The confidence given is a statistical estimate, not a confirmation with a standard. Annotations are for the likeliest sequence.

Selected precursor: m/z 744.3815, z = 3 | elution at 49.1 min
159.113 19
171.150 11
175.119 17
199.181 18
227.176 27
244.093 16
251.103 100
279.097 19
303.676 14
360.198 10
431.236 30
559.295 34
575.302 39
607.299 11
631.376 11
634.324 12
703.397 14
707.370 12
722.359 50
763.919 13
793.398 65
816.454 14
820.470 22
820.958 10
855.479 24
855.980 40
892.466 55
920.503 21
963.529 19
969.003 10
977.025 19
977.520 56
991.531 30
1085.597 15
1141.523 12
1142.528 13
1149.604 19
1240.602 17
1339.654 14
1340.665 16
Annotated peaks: 175.119 [y1 +R]; 360.198 [y3 +NA]; 431.236 [y4 +A]; 559.295 [y5 +Q]; 722.359 [y6 +Y]; 793.398 [y7 +A]; 892.466 [y8 +V]; 991.531 [y9 +V]; 855.479 [y15++]; 977.025 [y17++ +NE]; 279.097 [b2 +DY]; 1141.523 [b9]; 1240.602 [b10 +V]; 1339.654 [b11 +V]; 251.103 [a2]; 199.181 [int. LI-CO]; 227.176 [int. LI]; 244.093 [int. NE]; 855.980 [y15++ iso1]; 1142.528 [b9 iso1]; 1340.665 [b11 iso1]
Proposed peptide: DYNEALIH[Carbamidomethyl]QVVVAYQANAR
Conf.: medium
Precursor neutral mass: 2230.123 Da

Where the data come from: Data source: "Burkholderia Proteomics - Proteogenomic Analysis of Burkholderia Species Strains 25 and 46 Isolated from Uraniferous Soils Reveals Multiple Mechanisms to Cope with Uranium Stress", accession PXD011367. Sample organism: Burkholderia sp. H5.7(2011). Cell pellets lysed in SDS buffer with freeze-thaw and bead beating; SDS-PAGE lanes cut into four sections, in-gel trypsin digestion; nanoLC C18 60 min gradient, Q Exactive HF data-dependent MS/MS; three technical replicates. Experimental condition: strain: SRS-46; genome: SAMN08567954; material: cells; treatment: uranyl nitrate; dose: 1000 µM uranium; time: 1 day; medium: 4 M medium with 0.04% yeast extract. Enzyme: trypsin.